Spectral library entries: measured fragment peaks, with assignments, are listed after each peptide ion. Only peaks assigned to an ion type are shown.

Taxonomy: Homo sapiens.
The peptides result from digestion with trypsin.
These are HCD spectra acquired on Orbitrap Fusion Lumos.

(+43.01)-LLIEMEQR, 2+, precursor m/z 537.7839
[
918.469;420 y7+
805.386;999 y6+
788.359;27 y6-NH3+
692.302;954 y5+
675.275;25 y5-NH3+
674.291;110 y5-H2O+
563.260;419 y4+
546.233;19 y4-NH3+
512.307;31 b4+
432.220;87 y3+
403.197;46 y6++
383.265;77 b3+
356.218;24 internal-LIE
303.177;141 y2+
286.151;21 y2-NH3+
270.181;486 b2+
243.134;78 internal-IE
242.186;32 a2+
227.175;143 internal-LI
215.139;56 internal-IE-CO
199.180;197 internal-LI-CO
175.119;107 y1+
157.097;390 b1+
129.102;388 a1+
]
Probability: 85%

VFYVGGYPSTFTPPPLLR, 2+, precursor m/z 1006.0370
[
1601.864;26 y15+
1502.797;158 y14+
1445.774;56 y13+
1388.754;31 y12+
1226.695;999 y11+ isotope
1225.692;706 y11+
1129.642;50 y10+ isotope
1128.638;39 y10+
1041.607;31 y9+
940.560;62 y8+
793.492;75 y7+
786.381;31 b7+
692.444;332 y6+
675.418;44 y6-NH3+
623.318;27 b6+
595.391;41 y5+
595.323;38 a6+
467.228;26 internal-FYVG
410.207;141 b3+
377.181;44 internal-YVGG
311.138;33 internal-FY
263.138;30 internal-YV
247.143;189 b2+
235.143;40 internal-YV-CO
219.149;74 a2+
175.118;73 y1+
]
Probability: 99%